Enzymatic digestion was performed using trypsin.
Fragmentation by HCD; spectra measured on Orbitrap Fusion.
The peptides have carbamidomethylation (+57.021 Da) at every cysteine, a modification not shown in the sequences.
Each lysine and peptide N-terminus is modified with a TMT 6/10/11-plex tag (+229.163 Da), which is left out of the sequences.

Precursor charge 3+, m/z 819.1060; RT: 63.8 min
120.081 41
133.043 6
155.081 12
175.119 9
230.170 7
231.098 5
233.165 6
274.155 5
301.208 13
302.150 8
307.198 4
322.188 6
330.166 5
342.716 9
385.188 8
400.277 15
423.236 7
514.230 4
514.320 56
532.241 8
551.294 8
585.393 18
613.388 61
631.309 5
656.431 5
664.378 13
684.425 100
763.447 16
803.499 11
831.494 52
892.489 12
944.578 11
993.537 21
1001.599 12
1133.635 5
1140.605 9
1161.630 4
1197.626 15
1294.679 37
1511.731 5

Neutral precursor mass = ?
Computed: 2454.296 Da. Method: (m/z − 1.00728) × 3.

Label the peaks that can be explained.
* 120.081 = imm F
* 133.043 = imm C(cam)
* 155.081 = int(PG)
* 175.119 = y1
* 230.170 = cleaved tag
* 231.098 = int(TE)
* 301.208 = b1
* 302.150 = int(PGF)
* 322.188 = y2
* 330.166 = int(TEV)
* 400.277 = b2
* 423.236 = y3
* 514.320 = b3
* 532.241 = int(PGFTE)
* 551.294 = y4
* 585.393 = a4
* 613.388 = b4
* 631.309 = int(PGFTEV)
* 656.431 = a5
* 664.378 = y5
* 684.425 = b5
* 763.447 = y6
* 803.499 = a6
* 831.494 = b6
* 892.489 = y7
* 944.578 = b7
* 993.537 = y8
* 1001.599 = b8
* 1133.635 = a9
* 1140.605 = y9
* 1161.630 = b9
* 1197.626 = y10
* 1294.679 = y11
* 1511.731 = y13

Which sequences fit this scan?
AVNVAFLGCPGFTEVLQTFR (confidence 99%)